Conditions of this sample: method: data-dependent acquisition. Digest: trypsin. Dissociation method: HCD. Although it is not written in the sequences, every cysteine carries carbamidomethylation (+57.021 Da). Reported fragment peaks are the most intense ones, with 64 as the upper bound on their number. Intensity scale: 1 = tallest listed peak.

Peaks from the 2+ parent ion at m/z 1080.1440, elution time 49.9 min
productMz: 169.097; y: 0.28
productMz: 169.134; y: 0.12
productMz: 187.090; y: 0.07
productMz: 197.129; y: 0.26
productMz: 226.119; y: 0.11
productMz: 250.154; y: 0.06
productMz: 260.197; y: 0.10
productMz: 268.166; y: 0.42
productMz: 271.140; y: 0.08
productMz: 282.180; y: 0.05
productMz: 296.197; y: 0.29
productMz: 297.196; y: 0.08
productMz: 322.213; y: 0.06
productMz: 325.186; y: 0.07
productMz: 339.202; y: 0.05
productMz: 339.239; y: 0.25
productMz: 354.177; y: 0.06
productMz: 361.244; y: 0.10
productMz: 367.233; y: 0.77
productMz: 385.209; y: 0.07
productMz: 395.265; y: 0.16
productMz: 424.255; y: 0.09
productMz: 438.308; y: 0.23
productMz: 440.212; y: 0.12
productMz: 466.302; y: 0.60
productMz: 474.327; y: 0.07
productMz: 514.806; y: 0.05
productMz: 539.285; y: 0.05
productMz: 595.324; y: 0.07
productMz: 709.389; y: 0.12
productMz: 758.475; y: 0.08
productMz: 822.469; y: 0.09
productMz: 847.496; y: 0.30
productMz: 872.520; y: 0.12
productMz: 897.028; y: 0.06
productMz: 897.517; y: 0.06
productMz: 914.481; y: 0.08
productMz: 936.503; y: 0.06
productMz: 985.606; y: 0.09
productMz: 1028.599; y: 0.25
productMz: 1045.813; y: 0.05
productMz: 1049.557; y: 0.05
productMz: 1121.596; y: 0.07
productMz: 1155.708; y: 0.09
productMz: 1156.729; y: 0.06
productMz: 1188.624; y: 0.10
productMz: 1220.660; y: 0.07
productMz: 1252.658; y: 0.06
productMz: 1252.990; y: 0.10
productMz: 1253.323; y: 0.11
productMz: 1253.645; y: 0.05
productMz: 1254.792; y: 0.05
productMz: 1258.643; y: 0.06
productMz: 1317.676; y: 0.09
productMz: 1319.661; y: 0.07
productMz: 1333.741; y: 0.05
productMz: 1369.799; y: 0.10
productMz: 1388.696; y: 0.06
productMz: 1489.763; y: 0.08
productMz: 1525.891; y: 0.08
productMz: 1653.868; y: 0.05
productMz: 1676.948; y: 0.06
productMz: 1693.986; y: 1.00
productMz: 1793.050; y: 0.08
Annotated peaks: 169.097 is b2, 169.134 is internal-PV-CO, 197.129 is internal-PV, 226.119 is internal-PAG, 250.154 is b3-H2O, 260.197 is y2, 268.166 is b3, 296.197 is internal-PVV, 325.186 is internal-VPAG, 339.239 is a4, 361.244 is y3, 367.233 is b4, 385.209 is internal-DVK(+42.01), 395.265 is internal-PVVV, 438.308 is a5, 440.212 is internal-PAGVD, 466.302 is b5, 474.327 is y4, 539.285 is internal-PAGVDV, 758.475 is y7, 847.496 is y16^2, 872.520 is y8, 897.028 is y17^2, 985.606 is y9, 1155.708 is y10, 1369.799 is y12, 1525.891 is y14, 1676.948 is y16-NH3, 1693.986 is y16, 1793.050 is y17
Best hit: APVVVPAGVDVK(+42.01)INGQVITIK - 0.90
Modified residues: acetylation on K12
Chemical formula: C99H171N25O28
Calculated monoisotopic mass: 2158.2725 Da
Precursor mass error: +0.4 ppm
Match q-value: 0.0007
Order taken from the database: A1-P2, P6-A7, G8-V9, D10-V11, G15-V17, I20-K21